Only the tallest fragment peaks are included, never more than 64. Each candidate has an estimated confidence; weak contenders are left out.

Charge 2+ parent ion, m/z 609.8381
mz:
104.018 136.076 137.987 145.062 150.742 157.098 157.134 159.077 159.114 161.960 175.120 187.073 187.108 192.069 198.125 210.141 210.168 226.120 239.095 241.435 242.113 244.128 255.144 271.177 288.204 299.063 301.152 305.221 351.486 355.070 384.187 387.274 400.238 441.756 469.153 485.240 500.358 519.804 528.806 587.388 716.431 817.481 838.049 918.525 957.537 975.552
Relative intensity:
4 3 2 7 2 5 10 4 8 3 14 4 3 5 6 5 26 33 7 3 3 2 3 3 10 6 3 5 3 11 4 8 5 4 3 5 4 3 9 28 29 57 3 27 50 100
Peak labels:
y1 +R 175.12
y2 +I 288.20
y3 +V 387.27
y4 +L 500.36
y5 +S 587.39
y6 +E 716.43
y7 +T 817.48
y8 +T 918.53
y9 +G 975.55
b2 +GS 145.06
b3 +V 244.13
b4 +G 301.15
y2-NH3 271.18
y7-H2O(2+) 400.24
y9-H2O 957.54
y10-H2O(2+) 528.81
b3-H2O 226.12
b5-H2O 384.19
b6-H2O 485.24
int VG 157.10
int GT 159.08
int SV-CO 159.11
int SV 187.11
First choice: GSVGTTESLVIR - 99%
Molecular formula: C51H91N15O19; Matched intensity: 77%; Bonds covered: 10 of 11

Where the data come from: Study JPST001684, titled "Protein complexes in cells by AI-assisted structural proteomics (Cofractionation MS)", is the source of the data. Organism: Bacillus subtilis subsp. subtilis str. 168. Sample details: strain: 168. Proteolysis was carried out with trypsin. Mass spectrometer used: Q Exactive.